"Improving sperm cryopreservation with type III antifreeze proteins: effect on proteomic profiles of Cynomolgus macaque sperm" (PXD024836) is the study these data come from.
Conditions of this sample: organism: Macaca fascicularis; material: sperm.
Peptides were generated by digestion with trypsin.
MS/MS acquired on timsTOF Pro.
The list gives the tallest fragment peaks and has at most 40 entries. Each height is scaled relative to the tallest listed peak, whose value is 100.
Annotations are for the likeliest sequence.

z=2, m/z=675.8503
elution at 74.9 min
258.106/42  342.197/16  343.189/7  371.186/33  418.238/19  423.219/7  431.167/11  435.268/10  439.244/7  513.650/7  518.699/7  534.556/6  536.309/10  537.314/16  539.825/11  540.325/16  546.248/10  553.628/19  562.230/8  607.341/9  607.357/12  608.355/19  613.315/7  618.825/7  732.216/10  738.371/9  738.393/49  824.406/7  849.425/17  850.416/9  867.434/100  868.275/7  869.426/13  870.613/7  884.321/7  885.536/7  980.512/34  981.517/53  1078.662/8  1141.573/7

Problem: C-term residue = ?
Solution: Arginine, i.e. R.

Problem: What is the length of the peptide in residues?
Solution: The peptide is 12 residues long.

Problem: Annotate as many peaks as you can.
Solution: 258.106 b3, 342.197 DLL internal, 371.186 b4, 418.238 y3-NH3, 435.268 y3, 536.309 y4, 607.357 y5, 613.315 b6, 738.393 y6, 849.425 y7-H2O, 850.416 y7-NH3, 867.434 y7, 980.512 y8

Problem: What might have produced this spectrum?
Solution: {"AADLLEMATFLR": 0.99}